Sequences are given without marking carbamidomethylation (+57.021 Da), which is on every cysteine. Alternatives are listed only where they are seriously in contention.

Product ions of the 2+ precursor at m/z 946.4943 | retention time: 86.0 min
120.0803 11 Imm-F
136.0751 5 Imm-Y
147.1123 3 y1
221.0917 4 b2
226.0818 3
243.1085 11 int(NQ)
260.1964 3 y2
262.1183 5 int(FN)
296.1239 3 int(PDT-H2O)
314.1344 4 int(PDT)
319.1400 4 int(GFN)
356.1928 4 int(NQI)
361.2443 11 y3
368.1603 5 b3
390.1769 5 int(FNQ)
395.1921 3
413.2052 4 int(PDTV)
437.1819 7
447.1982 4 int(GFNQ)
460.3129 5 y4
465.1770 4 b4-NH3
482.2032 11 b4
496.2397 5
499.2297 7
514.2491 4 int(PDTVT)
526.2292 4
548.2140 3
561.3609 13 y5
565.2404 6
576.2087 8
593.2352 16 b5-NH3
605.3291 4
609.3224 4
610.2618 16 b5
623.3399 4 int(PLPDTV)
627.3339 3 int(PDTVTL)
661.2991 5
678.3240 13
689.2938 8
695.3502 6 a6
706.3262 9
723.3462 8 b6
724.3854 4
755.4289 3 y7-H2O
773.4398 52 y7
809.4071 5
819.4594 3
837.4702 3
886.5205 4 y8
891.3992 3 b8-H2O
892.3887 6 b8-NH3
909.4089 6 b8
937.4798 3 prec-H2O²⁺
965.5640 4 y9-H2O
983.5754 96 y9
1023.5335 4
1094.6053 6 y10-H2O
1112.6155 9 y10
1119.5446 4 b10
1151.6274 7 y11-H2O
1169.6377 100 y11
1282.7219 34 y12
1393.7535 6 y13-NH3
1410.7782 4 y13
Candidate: YGFNQIGEPLPDTVTLK (99%)
Elemental formula: C87H134N20O27
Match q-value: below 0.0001
From protein: Omega-6 fatty acid desaturase (KIW84_040250, A0A9D4X867)
Residues: 190-206
Organism: Pisum sativum
Measured neutral mass: 1890.974 Da
Order taken from the database: Y1-G2, P11-D12

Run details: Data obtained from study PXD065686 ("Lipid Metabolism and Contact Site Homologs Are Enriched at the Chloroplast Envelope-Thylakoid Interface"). Source species: Lathyrus oleraceus. Experimental condition: material: chloroplast membrane fraction; extract: sucrose gradient membrane fraction, in-gel tryptic digest. The proteins had been digested by trypsin. The peptides were measured on Orbitrap Eclipse.